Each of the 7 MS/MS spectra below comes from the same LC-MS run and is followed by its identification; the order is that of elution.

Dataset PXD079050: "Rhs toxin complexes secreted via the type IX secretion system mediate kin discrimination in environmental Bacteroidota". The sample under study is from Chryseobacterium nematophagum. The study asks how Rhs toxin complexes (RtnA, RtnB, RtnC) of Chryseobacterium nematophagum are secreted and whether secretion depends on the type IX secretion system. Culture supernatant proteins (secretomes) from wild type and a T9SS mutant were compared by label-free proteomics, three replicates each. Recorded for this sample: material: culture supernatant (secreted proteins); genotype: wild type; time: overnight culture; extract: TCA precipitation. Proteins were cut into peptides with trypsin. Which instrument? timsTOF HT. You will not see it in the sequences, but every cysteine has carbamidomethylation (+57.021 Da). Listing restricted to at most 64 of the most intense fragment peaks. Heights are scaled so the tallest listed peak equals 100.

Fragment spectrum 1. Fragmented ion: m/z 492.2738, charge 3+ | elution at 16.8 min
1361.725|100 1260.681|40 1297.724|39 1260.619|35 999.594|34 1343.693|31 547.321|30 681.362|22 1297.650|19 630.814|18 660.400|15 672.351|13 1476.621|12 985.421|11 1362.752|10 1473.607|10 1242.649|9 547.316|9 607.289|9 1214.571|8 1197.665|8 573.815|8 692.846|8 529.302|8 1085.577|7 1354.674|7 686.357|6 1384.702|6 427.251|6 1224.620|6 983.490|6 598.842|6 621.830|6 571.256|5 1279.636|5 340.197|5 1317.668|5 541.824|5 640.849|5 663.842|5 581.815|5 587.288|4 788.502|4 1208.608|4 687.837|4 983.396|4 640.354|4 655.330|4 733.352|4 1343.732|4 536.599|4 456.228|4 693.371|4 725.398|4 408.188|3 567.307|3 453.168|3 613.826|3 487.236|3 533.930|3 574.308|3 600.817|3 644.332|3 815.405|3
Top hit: ITNM[Oxidation]PNKLGTNKK
Certainty: 0.99
Formula: C62H111N19O20S; Matched intensity: 56%; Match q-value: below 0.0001; Precursor neutral mass: 1473.800 Da
Assignments:
mz,ion
547.321,y5
660.400,y6
788.502,y7
999.594,y9
573.815,y10²⁺
1260.681,y11
1361.725,y12
681.362,y12²⁺
815.405,b7
600.817,b11²⁺
529.302,y5-H2O
541.824,y10-CH4SO²⁺
1242.649,y11-H2O
621.830,y11-H2O²⁺
1297.724,y12-CH4SO
1343.693,y12-H2O
672.351,y12-H2O²⁺
456.228,b8-NH3²⁺
340.197,int(PNK)
487.236,int(M[Oxidation]PNK)

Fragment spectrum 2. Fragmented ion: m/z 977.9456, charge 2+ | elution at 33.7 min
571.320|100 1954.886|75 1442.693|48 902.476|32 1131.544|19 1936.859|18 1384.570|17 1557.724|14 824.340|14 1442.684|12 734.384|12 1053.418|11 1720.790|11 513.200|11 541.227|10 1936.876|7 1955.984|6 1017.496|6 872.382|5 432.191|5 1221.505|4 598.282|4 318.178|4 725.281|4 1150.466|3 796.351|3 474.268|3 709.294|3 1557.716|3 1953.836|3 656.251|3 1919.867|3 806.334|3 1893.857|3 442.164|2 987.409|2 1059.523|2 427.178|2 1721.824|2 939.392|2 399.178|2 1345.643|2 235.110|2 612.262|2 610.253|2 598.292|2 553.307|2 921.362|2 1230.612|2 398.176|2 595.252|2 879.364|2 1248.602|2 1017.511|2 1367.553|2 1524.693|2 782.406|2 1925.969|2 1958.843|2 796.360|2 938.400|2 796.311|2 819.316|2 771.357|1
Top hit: AYYDPDVNDPAYPGVNGK
Certainty: 0.99
Formula: C88H123N21O30; Matched intensity: 77%; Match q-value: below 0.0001; Precursor neutral mass: 1953.877 Da
Assignments:
mz,ion
318.178,y3
474.268,y5
571.320,y6
734.384,y7
902.476,y9
1017.496,y10
1131.544,y11
1230.612,y12
1345.643,y13
1442.693,y14
1557.716,y15
1720.790,y16
235.110,b2
398.176,b3
513.200,b4
610.253,b5
725.281,b6
824.340,b7
938.400,b8
1053.418,b9
1150.466,b10
1221.505,b11
1384.570,b12
806.334,b7-H2O
921.362,b8-NH3
1367.553,b12-NH3
796.351,a7
1954.886,precursor
442.164,int(YYD)
541.227,int(PDVND)

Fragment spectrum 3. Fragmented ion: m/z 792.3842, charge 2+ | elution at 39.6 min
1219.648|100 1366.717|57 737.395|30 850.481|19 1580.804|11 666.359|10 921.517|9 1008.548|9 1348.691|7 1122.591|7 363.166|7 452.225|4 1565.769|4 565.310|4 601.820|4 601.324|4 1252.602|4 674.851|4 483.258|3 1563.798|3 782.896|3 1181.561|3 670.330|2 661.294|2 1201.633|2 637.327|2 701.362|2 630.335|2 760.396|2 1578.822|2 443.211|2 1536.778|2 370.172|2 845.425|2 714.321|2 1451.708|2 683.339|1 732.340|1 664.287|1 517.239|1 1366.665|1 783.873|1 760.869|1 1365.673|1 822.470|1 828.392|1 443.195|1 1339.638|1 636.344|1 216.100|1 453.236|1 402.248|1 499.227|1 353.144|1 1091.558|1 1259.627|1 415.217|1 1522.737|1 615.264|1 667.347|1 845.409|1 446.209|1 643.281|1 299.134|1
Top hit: LMTM[Oxidation]GGNNLSFIGGR
Certainty: 0.90
Formula: C66H110N20O21S2; Matched intensity: 2%; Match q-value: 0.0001; Precursor neutral mass: 1582.754 Da
Assignments:
mz,ion
402.248,y4
636.344,y6
1091.558,y11
1339.638,y13
670.330,y13²⁺
783.873,precursor-NH3²⁺
Likely interfering peptide: SQFPNSAIATINYR, charge 2, m/z 791.41; its peaks: b3 363.166, y3 452.225, y4 565.310, b6 661.294, y5 666.359, y6 737.395, b8 845.409, y7 850.481, y8 921.517, y9 1008.548, y10 1122.591, y11 1219.648, y12 1366.717

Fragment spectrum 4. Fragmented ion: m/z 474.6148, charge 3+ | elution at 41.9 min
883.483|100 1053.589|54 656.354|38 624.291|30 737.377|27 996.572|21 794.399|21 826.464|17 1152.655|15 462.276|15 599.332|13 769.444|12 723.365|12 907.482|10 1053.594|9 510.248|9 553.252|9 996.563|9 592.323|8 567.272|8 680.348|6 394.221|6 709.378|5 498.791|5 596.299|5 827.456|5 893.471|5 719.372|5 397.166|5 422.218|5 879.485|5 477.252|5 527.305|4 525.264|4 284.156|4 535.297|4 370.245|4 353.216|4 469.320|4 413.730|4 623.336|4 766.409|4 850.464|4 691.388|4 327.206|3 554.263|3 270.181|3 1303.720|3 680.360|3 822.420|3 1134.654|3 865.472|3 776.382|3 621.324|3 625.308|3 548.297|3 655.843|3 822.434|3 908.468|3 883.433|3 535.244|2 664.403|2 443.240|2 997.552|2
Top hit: VAVVGLGGLGHMAIK
Certainty: 0.99
Formula: C64H112N18O16S; Matched intensity: 50%; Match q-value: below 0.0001; Precursor neutral mass: 1420.823 Da
Assignments:
mz,ion
462.276,y4
599.332,y5
656.354,y6
769.444,y7
826.464,y8
413.730,y8²⁺
883.483,y9
996.563,y10
498.791,y10²⁺
1053.589,y11
527.305,y11²⁺
1152.655,y12
270.181,b3
327.206,int(AVVG)
397.166,int(GHMA)

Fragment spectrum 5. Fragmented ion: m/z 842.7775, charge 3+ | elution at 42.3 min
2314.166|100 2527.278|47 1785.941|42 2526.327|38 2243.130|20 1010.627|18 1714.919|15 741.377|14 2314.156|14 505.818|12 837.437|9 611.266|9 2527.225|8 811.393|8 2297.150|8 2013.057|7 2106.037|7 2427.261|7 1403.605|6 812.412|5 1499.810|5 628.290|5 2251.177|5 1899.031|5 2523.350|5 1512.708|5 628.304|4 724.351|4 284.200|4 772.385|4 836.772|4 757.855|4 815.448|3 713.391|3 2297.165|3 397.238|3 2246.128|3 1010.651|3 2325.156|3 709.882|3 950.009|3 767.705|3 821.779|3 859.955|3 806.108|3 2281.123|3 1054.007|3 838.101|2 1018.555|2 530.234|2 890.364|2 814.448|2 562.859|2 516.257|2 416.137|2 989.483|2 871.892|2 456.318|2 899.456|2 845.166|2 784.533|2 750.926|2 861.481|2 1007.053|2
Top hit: VIADDNIASQM[Oxidation]NDLPESLKPIVK
Certainty: 0.99
Formula: C109H184N28O38S; Matched intensity: 49%; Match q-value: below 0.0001; Precursor neutral mass: 2525.311 Da
Assignments:
mz,ion
456.318,y4
784.533,y7
1010.627,y9
505.818,y9²⁺
1499.810,y13
814.448,y14²⁺
1714.919,y15
1785.941,y16
1899.031,y17
950.009,y17²⁺
2013.057,y18
1007.053,y18²⁺
2243.130,y20
2314.156,y21
2427.261,y22
284.200,b3
628.290,b6
741.377,b7
812.412,b8
899.456,b9
1403.605,b13
2281.123,b21
2297.150,y21-NH3
611.266,b6-NH3
724.351,b7-NH3
836.772,precursor-H2O³⁺
2526.327,precursor

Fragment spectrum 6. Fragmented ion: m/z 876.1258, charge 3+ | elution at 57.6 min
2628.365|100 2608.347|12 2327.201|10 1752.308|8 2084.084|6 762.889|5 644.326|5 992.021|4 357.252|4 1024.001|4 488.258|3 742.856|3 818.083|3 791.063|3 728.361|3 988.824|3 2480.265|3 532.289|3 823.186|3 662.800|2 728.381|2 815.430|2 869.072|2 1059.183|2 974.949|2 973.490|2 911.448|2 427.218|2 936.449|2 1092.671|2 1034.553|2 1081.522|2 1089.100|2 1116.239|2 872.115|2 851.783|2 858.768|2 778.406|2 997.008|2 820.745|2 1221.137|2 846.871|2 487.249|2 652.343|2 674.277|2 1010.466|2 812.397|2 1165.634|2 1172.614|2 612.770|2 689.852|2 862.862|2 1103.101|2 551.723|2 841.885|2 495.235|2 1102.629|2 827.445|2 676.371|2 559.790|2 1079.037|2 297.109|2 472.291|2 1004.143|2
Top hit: DAIDKTITDVVSHEFFHTVNPLK
Certainty: 0.90
Formula: C119H184N30O37; Matched intensity: 18%; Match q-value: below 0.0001; Precursor neutral mass: 2625.356 Da
Assignments:
mz,ion
357.252,y3
1102.629,y9
728.381,y12²⁺
827.445,y14²⁺
992.021,y17²⁺
2084.084,y18
2327.201,y20
644.326,b6
973.490,b9
487.249,b9²⁺
762.889,b14²⁺
2480.265,b22
689.852,b13-NH3²⁺

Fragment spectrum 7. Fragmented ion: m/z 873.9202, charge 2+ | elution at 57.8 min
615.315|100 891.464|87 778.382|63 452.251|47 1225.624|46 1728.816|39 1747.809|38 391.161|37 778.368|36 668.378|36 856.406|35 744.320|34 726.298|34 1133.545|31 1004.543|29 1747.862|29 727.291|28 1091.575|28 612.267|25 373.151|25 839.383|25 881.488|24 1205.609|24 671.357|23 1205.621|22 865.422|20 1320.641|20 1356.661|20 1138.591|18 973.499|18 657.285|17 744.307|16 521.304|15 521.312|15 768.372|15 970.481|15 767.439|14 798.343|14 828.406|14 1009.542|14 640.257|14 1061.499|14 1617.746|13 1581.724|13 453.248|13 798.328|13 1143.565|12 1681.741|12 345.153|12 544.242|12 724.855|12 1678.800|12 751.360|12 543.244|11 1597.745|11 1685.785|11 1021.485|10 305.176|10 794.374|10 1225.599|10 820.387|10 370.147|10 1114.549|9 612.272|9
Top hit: ENFMSEQNVFNFLK
Certainty: 0.99
Formula: C79H115N19O24S; Matched intensity: 18%; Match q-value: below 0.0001; Precursor neutral mass: 1745.826 Da
Assignments:
mz,ion
521.312,y4
668.378,y5
767.439,y6
881.488,y7
1009.542,y8
1138.591,y9
1225.624,y10
1356.661,y11
1617.746,y13
391.161,b3
373.151,b3-H2O